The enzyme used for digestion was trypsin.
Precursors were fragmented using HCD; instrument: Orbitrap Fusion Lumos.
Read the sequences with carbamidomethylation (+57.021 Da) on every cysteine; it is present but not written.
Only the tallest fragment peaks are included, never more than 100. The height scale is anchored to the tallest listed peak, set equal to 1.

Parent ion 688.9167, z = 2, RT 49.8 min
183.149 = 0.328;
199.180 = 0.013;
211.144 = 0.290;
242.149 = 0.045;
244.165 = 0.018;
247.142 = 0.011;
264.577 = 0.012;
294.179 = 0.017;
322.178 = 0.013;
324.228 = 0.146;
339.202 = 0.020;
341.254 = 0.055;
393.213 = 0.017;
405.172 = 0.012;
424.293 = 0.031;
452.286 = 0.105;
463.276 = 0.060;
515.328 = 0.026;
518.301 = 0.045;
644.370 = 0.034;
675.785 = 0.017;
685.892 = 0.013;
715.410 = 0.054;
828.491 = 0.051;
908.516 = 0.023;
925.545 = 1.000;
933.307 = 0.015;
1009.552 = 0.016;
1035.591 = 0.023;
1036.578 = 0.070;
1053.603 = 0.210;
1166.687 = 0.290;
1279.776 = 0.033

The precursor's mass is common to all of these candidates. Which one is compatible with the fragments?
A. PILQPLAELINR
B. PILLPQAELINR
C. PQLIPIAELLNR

Candidate A: PILQPLAELINR. b and y ions matched in the spectrum: 12 for A, 8 for B and 9 for C.

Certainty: 0.99
Peak assignments: a2 = 183.15, b2 = 211.14, int. LQ = 242.15, b3 = 324.23, int. LQP = 339.20, a4 = 424.29, b4 = 452.29, y8^2 = 463.28, y4 = 515.33, y9-H2O^2 = 518.30, y5 = 644.37, y6 = 715.41, y7 = 828.49, y8-NH3 = 908.52, y8 = 925.55, y9-H2O = 1035.59, y9-NH3 = 1036.58, y9 = 1053.60, y10 = 1166.69, y11 = 1279.78